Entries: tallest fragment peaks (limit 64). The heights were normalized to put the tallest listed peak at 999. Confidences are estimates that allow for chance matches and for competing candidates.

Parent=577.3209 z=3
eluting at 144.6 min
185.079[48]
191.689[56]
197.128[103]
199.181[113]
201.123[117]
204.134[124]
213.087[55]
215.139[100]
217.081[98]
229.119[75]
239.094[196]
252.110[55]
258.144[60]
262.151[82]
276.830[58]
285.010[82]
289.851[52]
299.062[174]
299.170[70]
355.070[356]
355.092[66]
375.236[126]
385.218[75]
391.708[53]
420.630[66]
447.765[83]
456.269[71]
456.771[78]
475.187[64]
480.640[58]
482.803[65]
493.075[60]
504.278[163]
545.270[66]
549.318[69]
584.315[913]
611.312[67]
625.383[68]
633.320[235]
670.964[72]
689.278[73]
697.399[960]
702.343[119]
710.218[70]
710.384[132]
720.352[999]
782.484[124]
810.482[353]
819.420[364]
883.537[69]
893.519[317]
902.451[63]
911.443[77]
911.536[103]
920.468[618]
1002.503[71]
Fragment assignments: 262.151 y2 +SR; 375.236 y3 +L; 504.278 y4 +E; 633.320 y5 +E; 720.352 y6 +S; 819.420 y7 +V; 920.468 y8 +T; 584.315 b5; 697.399 b6 +L; 810.482 b7 +I; 911.536 b8 +T; 456.269 b8²⁺; 549.318 b10²⁺ +VS; 702.343 y6-H2O; 902.451 y8-H2O; 893.519 b8-H2O; 782.484 a7; 883.537 a8; 197.128 internal-IT-H2O; 201.123 internal-TV; 215.139 internal-IT; 217.081 internal-SE; 229.119 internal-ID; 456.771 b8²⁺ M+1
Sequences that fit:
1. RQAIDLITVSEELSR | very high, 99%
Mods: none | Chemical formula: C73H128N22O26 | Calculated monoisotopic mass: 1728.9370 Da | Error: +2.2 ppm | Bond coverage: 9 of 14 | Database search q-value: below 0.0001 | From protein: Replicative DNA helicase (dnaB, Q8KFW5) | Order not fixed by the main ion series: R1-D5, S14-R15

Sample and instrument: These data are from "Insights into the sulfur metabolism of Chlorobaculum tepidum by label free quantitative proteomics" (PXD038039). This sample is of Chlorobaculum tepidum TLS origin. Sample conditions: material: whole cell lysate; time: 20 hours post incubation. Peptides were generated by digestion with trypsin. Fragmentation type: HCD.